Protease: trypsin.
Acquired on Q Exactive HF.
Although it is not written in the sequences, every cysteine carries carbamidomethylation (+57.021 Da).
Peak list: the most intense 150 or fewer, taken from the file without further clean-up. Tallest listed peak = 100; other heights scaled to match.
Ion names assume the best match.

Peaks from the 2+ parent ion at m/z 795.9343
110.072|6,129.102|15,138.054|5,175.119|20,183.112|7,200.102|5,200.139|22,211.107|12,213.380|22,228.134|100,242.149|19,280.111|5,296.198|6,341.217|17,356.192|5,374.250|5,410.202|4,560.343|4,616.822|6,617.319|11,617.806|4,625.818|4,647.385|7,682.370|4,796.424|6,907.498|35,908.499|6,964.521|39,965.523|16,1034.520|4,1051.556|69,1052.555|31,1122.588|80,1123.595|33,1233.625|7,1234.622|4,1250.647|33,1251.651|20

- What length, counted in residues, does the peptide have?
  Residue count: 15.

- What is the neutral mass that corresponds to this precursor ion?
  The m/z less the proton mass (1.00728), all multiplied by 2, is 1589.854 Da.

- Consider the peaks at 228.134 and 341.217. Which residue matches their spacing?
  The gap amounts to 113.083; the matching residue is leucine or isoleucine (L/I) at residue mass 113.084.

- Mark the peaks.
    175.119 y1
  374.250 y3
  647.385 y6
  907.498 y8
  964.521 y9
  1051.556 y10
  1122.588 y11
  1250.647 y12
  682.370 y13^2
  228.134 b2
  341.217 b3
  1034.520 y10-NH3
  1233.625 y12-NH3
  616.822 y12-H2O^2
  617.319 y12-NH3^2
  211.107 b2-NH3
  200.139 a2
  200.102 QA internal
  242.149 IQ internal
  356.192 NIQ internal
  908.499 y8 M+1
  965.523 y9 M+1
  1052.555 y10 M+1
  1123.595 y11 M+1
  1234.622 y12-NH3 M+1
  1251.651 y12 M+1

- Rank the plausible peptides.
  1. LNIQASGPYSSVAKR	confident